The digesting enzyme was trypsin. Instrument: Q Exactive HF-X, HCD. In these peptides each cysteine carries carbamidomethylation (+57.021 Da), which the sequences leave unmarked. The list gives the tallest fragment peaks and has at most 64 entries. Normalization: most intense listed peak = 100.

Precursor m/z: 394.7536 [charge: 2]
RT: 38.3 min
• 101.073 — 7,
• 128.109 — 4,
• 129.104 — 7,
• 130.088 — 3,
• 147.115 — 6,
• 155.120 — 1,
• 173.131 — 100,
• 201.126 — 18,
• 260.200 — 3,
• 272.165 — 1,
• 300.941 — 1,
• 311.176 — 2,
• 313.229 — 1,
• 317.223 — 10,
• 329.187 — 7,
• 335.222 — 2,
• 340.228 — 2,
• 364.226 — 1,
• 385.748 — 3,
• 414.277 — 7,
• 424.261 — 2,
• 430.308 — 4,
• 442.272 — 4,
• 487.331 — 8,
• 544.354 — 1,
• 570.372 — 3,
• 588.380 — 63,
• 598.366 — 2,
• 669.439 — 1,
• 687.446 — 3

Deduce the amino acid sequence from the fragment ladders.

Precursor (2+) at m/z 394.7536: neutral mass 787.493 Da.

The y ladder begins at 19.018 (water plus a proton) and is read from the C-terminus:
y1 147.115: +128.097 = K
y2 260.200: +113.085 = L/I
y3 317.223: +57.023 = G
y4 430.308: +113.085 = L/I
y5 487.331: +57.023 = G
y6 588.380: +101.049 = T
y7 687.446: +99.066 = V
What remains between the final y ion and the whole peptide (MH+)? 101.05 = T

The peptide assignment is TVTGLGLK, for which the calculated mass is 787.480 Da. Caveat: nothing in these steps tells L from I.

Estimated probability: 99%
Fragment matches: 129.104 [y1-H2O] | 130.088 [y1-NH3] | 147.115 [y1] | 173.131 [a2] | 201.126 [b2] | 260.200 [y2] | 272.165 [internal TGL] | 317.223 [y3] | 329.187 [internal TGLG] | 335.222 [y7-H2O++] | 385.748 [prec-H2O++] | 430.308 [y4] | 487.331 [y5] | 570.372 [y6-H2O] | 588.380 [y6] | 669.439 [y7-H2O] | 687.446 [y7]